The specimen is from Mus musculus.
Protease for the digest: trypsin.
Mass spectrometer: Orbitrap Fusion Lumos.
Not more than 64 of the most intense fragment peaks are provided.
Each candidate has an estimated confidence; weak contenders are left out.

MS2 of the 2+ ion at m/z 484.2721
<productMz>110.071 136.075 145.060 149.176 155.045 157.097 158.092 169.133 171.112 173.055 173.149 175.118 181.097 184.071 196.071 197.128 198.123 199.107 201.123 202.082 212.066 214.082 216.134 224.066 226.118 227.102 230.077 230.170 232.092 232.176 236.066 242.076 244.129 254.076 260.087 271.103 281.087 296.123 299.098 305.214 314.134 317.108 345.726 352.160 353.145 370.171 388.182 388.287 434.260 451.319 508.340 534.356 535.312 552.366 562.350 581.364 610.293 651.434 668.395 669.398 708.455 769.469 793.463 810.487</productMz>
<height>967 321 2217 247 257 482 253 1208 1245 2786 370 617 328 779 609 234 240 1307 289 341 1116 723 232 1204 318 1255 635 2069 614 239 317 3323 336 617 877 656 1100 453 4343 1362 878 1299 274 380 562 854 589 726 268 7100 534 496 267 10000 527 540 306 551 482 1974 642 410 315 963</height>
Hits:
- DGSGVTK[TMTpro] [98%]
Monoisotopic mass: 966.5307 Da
Precursor mass error: -1.1 ppm
Share of listed intensity explained: 57%
Bond coverage: 5 of 6
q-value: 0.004
Observed mass: 966.530 Da
What each peak is: 451.319 y1+ | 552.366 y2+ | 651.434 y3+ | 708.455 y4+ | 173.055 b2+ | 260.087 b3+ | 317.108 b4+ | 534.356 y2-H2O+ | 345.726 y4-H2O++ | 155.045 b2-H2O+ | 242.076 b3-H2O+ | 299.098 b4-H2O+ | 145.060 a2+ | 232.092 a3+ | 157.097 int(GV) | 184.071 int(GSG-H2O) | 201.123 int(VT) | 202.082 int(GSG) | 226.118 int(SGV-H2O) | 244.129 int(SGV) | 305.214 whole tag